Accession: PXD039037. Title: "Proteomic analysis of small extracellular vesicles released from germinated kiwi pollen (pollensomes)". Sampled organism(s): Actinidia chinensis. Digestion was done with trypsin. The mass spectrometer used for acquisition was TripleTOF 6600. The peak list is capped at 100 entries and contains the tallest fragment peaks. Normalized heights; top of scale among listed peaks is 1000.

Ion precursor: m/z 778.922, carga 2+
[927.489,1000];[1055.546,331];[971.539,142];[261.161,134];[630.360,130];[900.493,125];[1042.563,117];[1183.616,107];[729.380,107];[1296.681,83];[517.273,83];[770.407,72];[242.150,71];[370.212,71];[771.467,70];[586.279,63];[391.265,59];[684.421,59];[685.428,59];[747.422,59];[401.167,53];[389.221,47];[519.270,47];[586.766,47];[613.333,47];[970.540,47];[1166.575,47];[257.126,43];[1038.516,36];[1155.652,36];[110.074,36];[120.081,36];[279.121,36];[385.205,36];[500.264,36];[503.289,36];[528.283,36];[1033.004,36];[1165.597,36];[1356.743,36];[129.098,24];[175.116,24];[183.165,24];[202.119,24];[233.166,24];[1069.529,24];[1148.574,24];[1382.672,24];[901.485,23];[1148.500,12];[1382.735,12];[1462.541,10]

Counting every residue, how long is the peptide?
Length: 13 residues.

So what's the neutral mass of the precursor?
Multiplying (m/z − 1.00728) by 2 gives a neutral mass of 1555.829 Da.

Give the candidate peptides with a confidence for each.
IFLQQPTPESQLR
Confidence: very high

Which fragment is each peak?
927.489: y8, 1055.546: y9, 261.161: b2, 630.360: b5, 1183.616: y10, 729.380: y6, 1296.681: y11, 517.273: internal FLQQ, 770.407: p-NH3^2, 242.150: internal LQ, 519.270: y9-H2O^2, 613.333: b5-NH3, 1166.575: y10-NH3, 257.126: internal QQ, 1038.516: y9-NH3, 120.081: imm(F), 503.289: y4, 528.283: y9^2, 1165.597: y10-H2O, 175.116: y1, 233.166: a2, 1382.735: b12

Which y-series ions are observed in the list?
y1, y4, y6, y8, y9, y10 and y11.

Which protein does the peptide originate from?
UPF0664 stress-induced protein like (CEY00_Acc19695, A0A2R6QD56), residues 179 to 191 (other genes whose proteins hold it: 1).

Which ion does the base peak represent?
m/z: 927.489 | Ion: y8 | Description: the last 8 residues (PTPESQLR), charge 1+